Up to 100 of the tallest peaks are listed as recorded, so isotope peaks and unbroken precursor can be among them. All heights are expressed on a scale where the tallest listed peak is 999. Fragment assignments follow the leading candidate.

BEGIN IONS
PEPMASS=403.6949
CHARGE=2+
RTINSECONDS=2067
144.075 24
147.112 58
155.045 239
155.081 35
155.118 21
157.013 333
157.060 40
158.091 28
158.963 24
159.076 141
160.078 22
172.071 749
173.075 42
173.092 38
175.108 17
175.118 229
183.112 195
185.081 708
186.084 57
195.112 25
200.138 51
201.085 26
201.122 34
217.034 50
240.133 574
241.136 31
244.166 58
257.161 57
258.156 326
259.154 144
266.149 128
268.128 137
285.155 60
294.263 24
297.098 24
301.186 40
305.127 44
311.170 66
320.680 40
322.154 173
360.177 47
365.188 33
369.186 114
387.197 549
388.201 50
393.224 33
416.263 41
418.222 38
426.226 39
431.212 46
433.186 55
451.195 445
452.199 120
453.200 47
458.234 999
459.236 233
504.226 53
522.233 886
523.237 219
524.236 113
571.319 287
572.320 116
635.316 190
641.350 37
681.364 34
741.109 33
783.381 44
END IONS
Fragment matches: 175.118 -> y1; 322.154 -> y2; 451.195 -> y3; 522.233 -> y4; 635.316 -> y5; 172.071 -> b2; 285.155 -> b3; 158.091 -> y1-NH3; 258.156 -> y2-CH4SO; 305.127 -> y2-NH3; 387.197 -> y3-CH4SO; 433.186 -> y3-H2O; 458.234 -> y4-CH4SO; 504.226 -> y4-H2O; 571.319 -> y5-CH4SO; 155.045 -> b2-NH3; 268.128 -> b3-NH3; 144.075 -> a2; 257.161 -> a3; 173.075 -> b2 M+1; 388.201 -> y3-CH4SO M+1; 452.199 -> y3 M+1; 453.200 -> y3 M+2; 459.236 -> y4-CH4SO M+1; 523.237 -> y4 M+1; 524.236 -> y4 M+2; 572.320 -> y5-CH4SO M+1
Best candidate: GNIAEM[Oxidation]R
Assignment confidence: 99%
Modifications: oxidation on M6; Theoretical neutral mass: 805.3752 Da; Error: +0.0 ppm; Bond coverage: 5 of 6; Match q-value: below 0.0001; Taxon: Bdellovibrio bacteriovorus; Precursor neutral mass: 805.375 Da

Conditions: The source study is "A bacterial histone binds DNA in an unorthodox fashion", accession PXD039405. The enzyme used for digestion was trypsin. Fragmentation: HCD.